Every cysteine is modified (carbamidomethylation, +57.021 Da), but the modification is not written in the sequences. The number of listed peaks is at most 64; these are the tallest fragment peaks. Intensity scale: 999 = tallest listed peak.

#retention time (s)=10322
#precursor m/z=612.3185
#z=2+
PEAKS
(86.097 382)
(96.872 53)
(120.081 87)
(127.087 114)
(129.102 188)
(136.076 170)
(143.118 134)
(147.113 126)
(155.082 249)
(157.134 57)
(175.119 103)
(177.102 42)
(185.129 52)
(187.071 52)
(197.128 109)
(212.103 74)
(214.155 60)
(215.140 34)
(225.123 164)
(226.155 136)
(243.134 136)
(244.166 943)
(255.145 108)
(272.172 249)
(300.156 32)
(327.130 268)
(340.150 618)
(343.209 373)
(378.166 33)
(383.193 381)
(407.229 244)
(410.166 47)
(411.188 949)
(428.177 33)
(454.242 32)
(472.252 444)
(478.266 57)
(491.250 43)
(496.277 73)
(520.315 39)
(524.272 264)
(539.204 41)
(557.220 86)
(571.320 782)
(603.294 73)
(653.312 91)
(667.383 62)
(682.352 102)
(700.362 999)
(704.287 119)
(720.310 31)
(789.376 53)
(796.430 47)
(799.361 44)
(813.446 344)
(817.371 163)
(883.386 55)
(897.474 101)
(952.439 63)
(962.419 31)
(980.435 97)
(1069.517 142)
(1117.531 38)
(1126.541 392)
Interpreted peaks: no assignments
Sequence: unassigned

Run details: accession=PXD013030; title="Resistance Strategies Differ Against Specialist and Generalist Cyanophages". Experimental condition: organism: Synechococcus; treatment: cyanophage infection. Enzyme: trypsin. Instrument: Q Exactive; fragmentation: HCD.